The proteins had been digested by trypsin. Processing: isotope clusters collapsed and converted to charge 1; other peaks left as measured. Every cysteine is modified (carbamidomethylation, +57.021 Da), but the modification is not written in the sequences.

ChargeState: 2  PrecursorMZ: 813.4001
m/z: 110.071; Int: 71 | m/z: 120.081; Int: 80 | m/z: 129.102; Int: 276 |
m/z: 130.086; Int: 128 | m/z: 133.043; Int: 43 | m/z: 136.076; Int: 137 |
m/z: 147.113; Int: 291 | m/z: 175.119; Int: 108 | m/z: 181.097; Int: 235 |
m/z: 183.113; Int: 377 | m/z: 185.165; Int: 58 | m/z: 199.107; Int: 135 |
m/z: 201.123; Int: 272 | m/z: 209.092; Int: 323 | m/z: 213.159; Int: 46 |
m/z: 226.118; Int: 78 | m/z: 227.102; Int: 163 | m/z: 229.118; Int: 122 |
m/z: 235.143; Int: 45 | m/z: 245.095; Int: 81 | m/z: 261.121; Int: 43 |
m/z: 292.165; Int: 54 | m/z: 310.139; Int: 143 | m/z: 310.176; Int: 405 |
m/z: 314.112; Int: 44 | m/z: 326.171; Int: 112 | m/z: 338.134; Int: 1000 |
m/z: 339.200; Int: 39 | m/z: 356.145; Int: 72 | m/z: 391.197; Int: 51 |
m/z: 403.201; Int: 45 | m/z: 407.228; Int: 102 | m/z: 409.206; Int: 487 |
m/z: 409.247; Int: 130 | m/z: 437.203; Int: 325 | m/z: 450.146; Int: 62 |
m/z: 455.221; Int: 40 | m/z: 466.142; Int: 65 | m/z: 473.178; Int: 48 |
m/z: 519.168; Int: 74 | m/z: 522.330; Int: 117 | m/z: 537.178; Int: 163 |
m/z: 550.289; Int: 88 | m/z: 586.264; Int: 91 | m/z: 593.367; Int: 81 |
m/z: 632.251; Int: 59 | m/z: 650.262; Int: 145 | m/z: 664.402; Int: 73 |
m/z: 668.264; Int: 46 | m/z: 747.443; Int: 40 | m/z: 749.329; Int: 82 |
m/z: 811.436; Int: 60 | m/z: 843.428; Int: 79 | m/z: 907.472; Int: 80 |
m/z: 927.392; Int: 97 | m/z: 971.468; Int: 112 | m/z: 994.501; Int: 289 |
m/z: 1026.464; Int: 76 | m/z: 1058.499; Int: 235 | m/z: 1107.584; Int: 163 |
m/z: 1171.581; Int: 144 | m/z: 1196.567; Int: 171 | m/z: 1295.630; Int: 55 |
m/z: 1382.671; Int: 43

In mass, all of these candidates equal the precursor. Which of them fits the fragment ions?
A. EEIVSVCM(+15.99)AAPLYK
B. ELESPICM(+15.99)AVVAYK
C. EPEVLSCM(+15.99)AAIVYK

C, peptide EPEVLSCM(+15.99)AAIVYK. b and y ions with a match: 2 for A, 2 for B and 12 for C.

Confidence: 99%
Peak labels: 129.102 -> y1-H2O, 130.086 -> y1-NH3, 133.043 -> immonium C(cam), 136.076 -> immonium Y, 147.113 -> y1, 183.113 -> int(LS-H2O), 185.165 -> int(VL-CO), 199.107 -> a2, 201.123 -> int(LS), 209.092 -> b2-H2O, 213.159 -> int(VL), 227.102 -> b2, 229.118 -> int(EV), 292.165 -> y2-H2O, 310.176 -> y2, 326.171 -> int(PEV), 338.134 -> b3-H2O, 356.145 -> b3, 403.201 -> int(M(+15.99)AAI), 409.247 -> y3, 437.203 -> b4-H2O, 450.146 -> int(CM(+15.99)AA), 466.142 -> int(SCM(+15.99)A), 522.330 -> y4, 550.289 -> b5-H2O, 593.367 -> y5, 664.402 -> y6, 747.443 -> y7-CH4SO, 811.436 -> y7, 907.472 -> y8-CH4SO, 971.468 -> y8, 994.501 -> y9-CH4SO, 1058.499 -> y9, 1107.584 -> y10-CH4SO, 1171.581 -> y10, 1382.671 -> y12-NH3